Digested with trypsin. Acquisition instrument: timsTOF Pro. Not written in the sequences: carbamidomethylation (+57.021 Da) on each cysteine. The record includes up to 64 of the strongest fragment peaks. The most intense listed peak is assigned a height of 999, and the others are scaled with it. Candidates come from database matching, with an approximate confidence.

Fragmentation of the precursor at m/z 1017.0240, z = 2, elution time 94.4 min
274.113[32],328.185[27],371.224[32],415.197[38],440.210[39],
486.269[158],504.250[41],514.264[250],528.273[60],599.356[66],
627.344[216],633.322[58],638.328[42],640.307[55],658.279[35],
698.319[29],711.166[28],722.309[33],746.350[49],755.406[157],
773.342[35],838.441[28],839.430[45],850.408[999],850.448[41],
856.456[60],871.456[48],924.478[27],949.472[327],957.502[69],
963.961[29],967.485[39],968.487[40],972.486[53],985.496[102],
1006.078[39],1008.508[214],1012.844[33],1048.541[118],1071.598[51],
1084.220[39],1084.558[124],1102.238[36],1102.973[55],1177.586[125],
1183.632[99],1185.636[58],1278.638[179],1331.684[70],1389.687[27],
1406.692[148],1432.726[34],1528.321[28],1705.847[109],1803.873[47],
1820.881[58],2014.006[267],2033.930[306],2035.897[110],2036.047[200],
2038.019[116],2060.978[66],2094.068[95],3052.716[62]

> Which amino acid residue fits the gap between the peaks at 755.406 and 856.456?
Between the peaks lies a gap of 101.050, matching threonine (T), for which the residue mass is 101.048.

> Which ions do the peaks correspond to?
638.328 [y5], 850.408 [y7 +PD], 949.472 [y8 +V], 1048.541 [y9 +V], 1177.586 [y10 +E], 1278.638 [y11 +T], 1406.692 [y12 +Q], 1705.847 [y14 +WL], 1820.881 [y15 +D], 967.485 [y16++ +I], 328.185 [b3 +VID], 514.264 [b4 +W], 627.344 [b5 +L], 755.406 [b6 +Q], 856.456 [b7 +T], 985.496 [b8 +E], 1084.558 [b9 +V], 1183.632 [b10 +V], 838.441 [b7-H2O], 839.430 [b7-NH3], 486.269 [a4], 599.356 [a5], 957.502 [a8], 1008.508 [p-NH3++], 415.197 [int IDW]

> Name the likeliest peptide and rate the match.
VIDWLQTEVVPDGWFTK [very high, 99%]

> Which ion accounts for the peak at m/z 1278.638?
Peak at m/z 1278.638, assigned y11: the last 11 residues (TEVVPDGWFTK), charge 1+.

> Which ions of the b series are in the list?
b3, b4, b5, b6, b7, b8, b9 and b10.